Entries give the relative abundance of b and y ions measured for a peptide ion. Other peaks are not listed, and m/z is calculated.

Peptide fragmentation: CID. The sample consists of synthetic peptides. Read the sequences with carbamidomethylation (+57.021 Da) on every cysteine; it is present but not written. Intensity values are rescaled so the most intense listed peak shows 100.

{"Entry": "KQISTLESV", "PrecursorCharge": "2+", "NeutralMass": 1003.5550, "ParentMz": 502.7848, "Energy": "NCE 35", "data": [[205.118,42,"y2"],[229.142,1,"b4^2+"],[257.161,3,"b2"],[279.666,1,"b5^2+"],[334.161,12,"y3"],[336.208,1,"b6^2+"],[370.245,54,"b3"],[400.729,7,"b7^2+"],[444.245,39,"b8^2+"],[447.245,9,"y4"],[457.277,13,"b4"],[548.293,9,"y5"],[558.325,16,"b5"],[635.325,36,"y6"],[671.409,43,"b6"],[748.409,8,"y7"],[800.451,100,"b7"],[876.467,1,"y8"],[887.483,35,"b8"]]}

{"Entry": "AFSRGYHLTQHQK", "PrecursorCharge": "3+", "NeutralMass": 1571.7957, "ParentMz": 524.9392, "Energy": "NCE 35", "data": [[147.113,1,"y1"],[206.619,1,"y3^2+"],[219.113,1,"b2"],[260.137,1,"b5^2+"],[270.648,1,"y4^2+"],[275.171,4,"y2"],[306.145,1,"b3"],[321.172,1,"y5^2+"],[341.669,1,"b6^2+"],[377.714,7,"y6^2+"],[410.198,39,"b7^2+"],[412.230,5,"y3"],[446.243,8,"y7^2+"],[462.246,3,"b4"],[466.741,21,"b8^2+"],[519.267,100,"b5"],[540.289,3,"y4"],[556.286,2,"y9^2+"],[581.294,8,"b10^2+"],[634.336,1,"y10^2+"],[641.337,42,"y5"],[649.823,30,"b11^2+"],[677.852,14,"y11^2+"],[682.331,6,"b6"],[713.852,35,"b12^2+"],[751.387,2,"y12^2+"],[754.421,17,"y6"],[819.390,13,"b7"],[891.480,1,"y7"],[932.474,2,"b8"],[1033.521,1,"b9"],[1111.564,1,"y9"],[1161.580,2,"b10"]]}

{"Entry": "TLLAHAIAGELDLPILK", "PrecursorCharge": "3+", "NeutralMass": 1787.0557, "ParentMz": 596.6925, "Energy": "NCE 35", "data": [[187.144,8,"y3^2+"],[215.139,5,"b2"],[235.670,1,"y4^2+"],[260.197,3,"y2"],[268.663,1,"b5^2+"],[292.213,1,"y5^2+"],[304.182,1,"b6^2+"],[328.223,1,"b3"],[349.726,1,"y6^2+"],[360.724,3,"b7^2+"],[373.281,2,"y3"],[396.242,4,"b8^2+"],[399.260,1,"b4"],[424.753,1,"b9^2+"],[470.334,43,"y4"],[470.789,43,"y8^2+"],[489.274,21,"b10^2+"],[499.300,7,"y9^2+"],[534.819,9,"y10^2+"],[545.816,29,"b11^2+"],[583.418,23,"y5"],[591.361,1,"y11^2+"],[603.330,6,"b12^2+"],[607.356,2,"b6"],[626.879,1,"y12^2+"],[659.872,16,"b13^2+"],[695.409,2,"y13^2+"],[698.445,100,"y6"],[708.398,4,"b14^2+"],[720.440,20,"b7"],[730.927,7,"y14^2+"],[764.940,8,"b15^2+"],[791.477,20,"b8"],[811.529,33,"y7"],[821.482,35,"b16^2+"],[844.011,1,"y16^2+"],[848.499,6,"b9"],[940.571,3,"y8"],[977.541,37,"b10"],[997.593,7,"y9"],[1068.630,3,"y10"],[1090.625,1,"b11"],[1181.714,1,"y11"],[1205.652,3,"b12"],[1252.751,1,"y12"],[1318.737,1,"b13"],[1528.873,1,"b15"]]}

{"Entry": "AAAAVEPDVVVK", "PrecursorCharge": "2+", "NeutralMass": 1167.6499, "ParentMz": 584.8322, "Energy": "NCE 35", "data": [[214.119,12,"b3"],[246.181,6,"y2"],[285.156,27,"b4"],[328.703,1,"y6^2+"],[345.250,10,"y3"],[384.224,45,"b5"],[393.224,1,"y7^2+"],[442.758,5,"y8^2+"],[444.318,1,"y4"],[478.277,6,"y9^2+"],[513.267,36,"b6"],[513.795,34,"y10^2+"],[549.314,7,"y11^2+"],[559.345,1,"y5"],[610.320,1,"b7"],[656.398,63,"y6"],[725.346,1,"b8"],[785.440,100,"y7"],[824.415,10,"b9"],[884.509,58,"y8"],[923.483,12,"b10"],[955.546,16,"y9"],[1022.552,10,"b11"],[1026.583,4,"y10"]]}

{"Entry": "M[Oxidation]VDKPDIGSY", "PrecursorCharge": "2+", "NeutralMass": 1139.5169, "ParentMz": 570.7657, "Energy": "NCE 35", "data": [[182.081,34,"y1"],[247.111,18,"b2"],[269.113,30,"y2"],[294.147,1,"b5^2+"],[326.135,26,"y3"],[351.660,1,"b6^2+"],[362.138,12,"b3"],[390.200,2,"y7^2+"],[408.202,4,"b7^2+"],[436.713,12,"b8^2+"],[439.219,11,"y4"],[447.714,1,"y8^2+"],[480.229,100,"b9^2+"],[490.233,12,"b4"],[497.248,1,"y9^2+"],[554.246,1,"y5"],[587.286,1,"b5"],[651.298,24,"y6"],[702.313,21,"b6"],[779.393,11,"y7"],[815.397,80,"b7"],[872.418,46,"b8"],[894.420,61,"y8"],[959.450,55,"b9"],[993.489,2,"y9"]]}

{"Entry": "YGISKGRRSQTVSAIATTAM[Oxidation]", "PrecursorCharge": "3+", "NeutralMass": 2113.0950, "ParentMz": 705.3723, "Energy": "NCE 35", "data": [[221.092,1,"b2"],[237.090,3,"y2"],[334.176,1,"b3"],[338.138,2,"y3"],[421.208,1,"b4"],[439.186,2,"y4"],[503.283,1,"b9^2+"],[510.223,2,"y5"],[549.303,1,"b5"],[567.312,1,"b10^2+"],[606.325,2,"b6"],[617.836,1,"b11^2+"],[623.307,3,"y6"],[667.370,1,"b12^2+"],[676.846,1,"y13^2+"],[710.886,1,"b13^2+"],[746.405,3,"b14^2+"],[754.896,1,"y14^2+"],[762.426,1,"b7"],[781.376,1,"y8"],[783.407,1,"y15^2+"],[802.947,19,"b15^2+"],[838.466,26,"b16^2+"],[847.454,1,"y16^2+"],[880.444,13,"y9"],[888.989,16,"b17^2+"],[890.970,2,"y17^2+"],[918.527,1,"b8"],[939.513,22,"b18^2+"],[947.512,1,"y18^2+"],[975.032,100,"b19^2+"],[976.023,34,"y19^2+"],[981.492,1,"y10"],[1005.559,1,"b9"],[1133.617,1,"b10"],[1196.583,1,"y12"]]}

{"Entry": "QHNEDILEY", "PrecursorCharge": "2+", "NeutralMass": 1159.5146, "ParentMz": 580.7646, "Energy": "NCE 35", "data": [[182.081,12,"y1"],[255.109,1,"b4^2+"],[266.125,1,"b2"],[311.124,11,"y2"],[369.164,1,"b6^2+"],[380.168,1,"b3"],[424.208,12,"y3"],[425.706,12,"b7^2+"],[490.228,100,"b8^2+"],[509.210,1,"b4"],[516.735,1,"y8^2+"],[537.292,2,"y4"],[624.237,2,"b5"],[652.319,1,"y5"],[737.321,26,"b6"],[781.361,1,"y6"],[850.405,42,"b7"],[895.404,1,"y7"],[979.448,39,"b8"],[1032.463,1,"y8"]]}

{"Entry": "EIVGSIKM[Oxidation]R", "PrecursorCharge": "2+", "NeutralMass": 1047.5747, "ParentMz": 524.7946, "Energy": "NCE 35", "data": [[175.119,4,"y1"],[243.134,20,"b2"],[282.170,1,"y4^2+"],[322.154,11,"y2"],[325.686,4,"y5^2+"],[342.202,3,"b3"],[354.197,20,"y6^2+"],[399.224,1,"b4"],[403.731,100,"y7^2+"],[450.249,19,"y3"],[460.273,19,"y8^2+"],[486.256,3,"b5"],[563.333,11,"y4"],[599.340,2,"b6"],[650.365,10,"y5"],[707.387,54,"y6"],[727.435,1,"b7"],[806.455,36,"y7"],[874.470,2,"b8"],[919.539,1,"y8"]]}

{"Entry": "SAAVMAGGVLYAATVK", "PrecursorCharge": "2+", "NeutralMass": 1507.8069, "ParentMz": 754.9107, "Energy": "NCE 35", "data": [[230.114,6,"b3"],[246.181,4,"y2"],[329.182,14,"b4"],[347.229,24,"y3"],[418.266,27,"y4"],[432.763,2,"y8^2+"],[460.222,20,"b5"],[461.274,6,"y9^2+"],[489.303,32,"y5"],[525.303,5,"y11^2+"],[531.260,33,"b6"],[588.281,22,"b7"],[640.358,18,"y13^2+"],[645.302,20,"b8"],[652.366,69,"y6"],[675.876,6,"y14^2+"],[711.395,22,"y15^2+"],[744.371,35,"b9"],[765.451,52,"y7"],[857.455,39,"b10"],[864.519,17,"y8"],[921.540,52,"y9"],[978.562,100,"y10"],[1020.518,28,"b11"],[1049.599,57,"y11"],[1091.555,33,"b12"],[1162.593,30,"b13"],[1180.639,46,"y12"],[1263.640,7,"b14"],[1279.708,4,"y13"],[1350.745,2,"y14"],[1362.709,13,"b15"]]}

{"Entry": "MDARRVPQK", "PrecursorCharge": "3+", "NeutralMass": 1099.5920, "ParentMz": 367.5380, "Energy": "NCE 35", "data": [[147.113,8,"y1"],[247.075,22,"b2"],[315.661,16,"b5^2+"],[318.112,3,"b3"],[372.224,2,"y3"],[392.251,3,"y6^2+"],[413.721,7,"b7^2+"],[427.770,100,"y7^2+"],[471.293,1,"y4"],[474.213,1,"b4"],[477.751,80,"b8^2+"],[485.283,42,"y8^2+"],[630.314,1,"b5"]]}

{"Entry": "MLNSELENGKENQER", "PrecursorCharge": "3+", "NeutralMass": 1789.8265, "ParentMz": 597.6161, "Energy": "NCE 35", "data": [[175.119,1,"y1"],[216.614,1,"y3^2+"],[245.132,7,"b2"],[304.162,1,"y2"],[359.175,2,"b3"],[430.715,1,"y7^2+"],[432.220,1,"y3"],[446.207,1,"b4"],[487.736,3,"y8^2+"],[546.263,1,"y4"],[552.257,4,"y9^2+"],[575.249,3,"b5"],[608.799,9,"y10^2+"],[673.321,7,"y11^2+"],[675.306,1,"y5"],[680.314,1,"b12^2+"],[688.333,1,"b6"],[716.837,18,"y12^2+"],[744.343,1,"b13^2+"],[773.858,100,"y13^2+"],[803.401,1,"y6"],[808.865,1,"b14^2+"],[817.376,1,"b7"],[830.400,19,"y14^2+"],[860.422,1,"y7"],[931.419,1,"b8"],[974.465,1,"y8"],[988.440,1,"b9"],[1116.535,1,"b10"]]}

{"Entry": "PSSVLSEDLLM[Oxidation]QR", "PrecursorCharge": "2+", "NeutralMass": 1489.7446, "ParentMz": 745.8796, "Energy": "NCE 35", "data": [[272.124,3,"b3"],[303.178,8,"y2"],[371.193,12,"b4"],[450.213,36,"y3"],[484.277,19,"b5"],[504.245,1,"y8^2+"],[560.787,2,"y9^2+"],[563.297,23,"y4"],[571.309,6,"b6"],[610.321,1,"y10^2+"],[653.837,1,"y11^2+"],[676.381,24,"y5"],[700.351,5,"b7"],[791.408,32,"y6"],[815.378,14,"b8"],[920.451,29,"y7"],[928.462,10,"b9"],[1007.483,100,"y8"],[1041.546,15,"b10"],[1120.567,52,"y9"],[1188.582,6,"b11"],[1219.635,6,"y10"],[1306.667,9,"y11"],[1316.640,5,"b12"],[1393.699,2,"y12"]]}

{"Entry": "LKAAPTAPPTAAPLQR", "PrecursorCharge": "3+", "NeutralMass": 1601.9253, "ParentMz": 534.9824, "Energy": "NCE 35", "data": [[157.115,1,"b3^2+"],[175.119,1,"y1"],[192.634,1,"b4^2+"],[241.160,1,"b5^2+"],[242.186,10,"b2"],[257.161,9,"y4^2+"],[292.679,5,"y5^2+"],[303.178,2,"y2"],[313.223,2,"b3"],[327.203,2,"b7^2+"],[328.198,2,"y6^2+"],[375.729,13,"b8^2+"],[384.261,29,"b4"],[416.262,4,"y3"],[424.255,3,"b9^2+"],[427.248,4,"y8^2+"],[474.779,13,"b10^2+"],[475.775,100,"y9^2+"],[481.313,2,"b5"],[510.298,22,"b11^2+"],[511.293,3,"y10^2+"],[513.314,50,"y4"],[545.816,18,"b12^2+"],[561.817,1,"y11^2+"],[582.361,3,"b6"],[584.352,14,"y5"],[594.343,4,"b13^2+"],[610.343,37,"y12^2+"],[645.862,1,"y13^2+"],[650.885,2,"b14^2+"],[653.398,91,"b7"],[655.389,12,"y6"],[681.380,14,"y14^2+"],[714.914,3,"b15^2+"],[745.428,2,"y15^2+"],[750.451,2,"b8"],[756.436,3,"y7"],[847.504,1,"b9"],[853.489,11,"y8"],[948.551,2,"b10"],[950.542,2,"y9"],[1019.588,1,"b11"],[1021.579,1,"y10"],[1090.625,3,"b12"]]}